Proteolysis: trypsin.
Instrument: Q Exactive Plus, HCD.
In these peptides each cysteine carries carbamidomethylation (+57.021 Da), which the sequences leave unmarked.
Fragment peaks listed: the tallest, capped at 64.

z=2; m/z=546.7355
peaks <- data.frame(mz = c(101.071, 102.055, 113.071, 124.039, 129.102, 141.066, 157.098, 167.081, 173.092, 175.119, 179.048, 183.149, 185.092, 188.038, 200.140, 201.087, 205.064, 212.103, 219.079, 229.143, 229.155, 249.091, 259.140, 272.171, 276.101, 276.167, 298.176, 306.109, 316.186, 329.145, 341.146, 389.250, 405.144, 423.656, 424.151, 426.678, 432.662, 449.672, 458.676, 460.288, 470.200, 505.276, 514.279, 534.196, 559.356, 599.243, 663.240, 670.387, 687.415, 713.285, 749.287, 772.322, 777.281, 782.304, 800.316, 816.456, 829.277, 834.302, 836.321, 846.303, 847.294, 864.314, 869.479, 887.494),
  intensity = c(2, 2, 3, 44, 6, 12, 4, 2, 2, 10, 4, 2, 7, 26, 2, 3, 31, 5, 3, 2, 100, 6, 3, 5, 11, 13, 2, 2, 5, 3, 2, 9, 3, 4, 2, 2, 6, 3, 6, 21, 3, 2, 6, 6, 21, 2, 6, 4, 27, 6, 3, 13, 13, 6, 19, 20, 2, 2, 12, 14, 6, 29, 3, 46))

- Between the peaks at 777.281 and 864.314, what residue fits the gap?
  The match is serine (S): gap 87.033, residue mass 87.032.

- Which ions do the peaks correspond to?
  229.155 y2+ +PL
316.186 y3+ +S
534.196 b4+
663.240 b5+ +E
777.281 b6+ +N
864.314 b7+ +S
432.662 b7++
298.176 y3-H2O+
470.200 b4-CH4SO+
599.243 b5-CH4SO+
713.285 b6-CH4SO+
800.316 b7-CH4SO+
846.303 b7-H2O+
847.294 b7-NH3+
423.656 b7-H2O++
424.151 b7-NH3++
749.287 a6+
836.321 a7+
102.055 Imm-E

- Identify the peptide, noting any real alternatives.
  DRM(+15.99)DENSPL
Match confidence: 98%

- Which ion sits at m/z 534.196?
  m/z 534.196 is assigned as b4+, that is, the first 4 residues (DRMD), charge 1+.

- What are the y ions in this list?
  y2 and y3.